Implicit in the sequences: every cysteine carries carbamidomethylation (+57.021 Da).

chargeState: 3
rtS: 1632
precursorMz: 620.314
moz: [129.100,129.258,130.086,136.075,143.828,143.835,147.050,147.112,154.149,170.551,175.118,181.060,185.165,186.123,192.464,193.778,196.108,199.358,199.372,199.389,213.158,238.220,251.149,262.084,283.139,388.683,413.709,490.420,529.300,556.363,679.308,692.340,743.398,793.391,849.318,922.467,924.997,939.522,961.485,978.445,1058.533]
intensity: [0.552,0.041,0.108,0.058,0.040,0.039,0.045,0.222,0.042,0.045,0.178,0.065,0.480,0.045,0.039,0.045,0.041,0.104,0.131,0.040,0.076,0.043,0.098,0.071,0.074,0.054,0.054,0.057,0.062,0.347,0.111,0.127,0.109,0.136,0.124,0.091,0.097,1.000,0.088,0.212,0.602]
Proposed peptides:
1. VIEDKSEPPATTEESVK [0.90]
PTMs: none
Molecular formula: C79H131N19O32
Theoretical neutral mass: 1857.9208 Da
Bond coverage: 6 of 16
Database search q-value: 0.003
Protein: TGc domain-containing protein (A0A5K4F232)
Location: 43-59
Organism: Schistosoma mansoni
Annotated peaks: y1-H2O+ (129.100), y1-NH3+ (130.086), y1+ (147.112), a2+ (185.165), b2+ (213.158), y7-NH3++ (388.683), y6+ (692.340), y7+ (793.391), y9+ (961.485), y10+ (1058.533)

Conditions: Sample organism: Schistosoma mansoni. Sample details: material: esophageal fragment of adult worm; time: adult, 45 days after mouse infection. Proteins were digested with trypsin. Instrument = Q Exactive HF.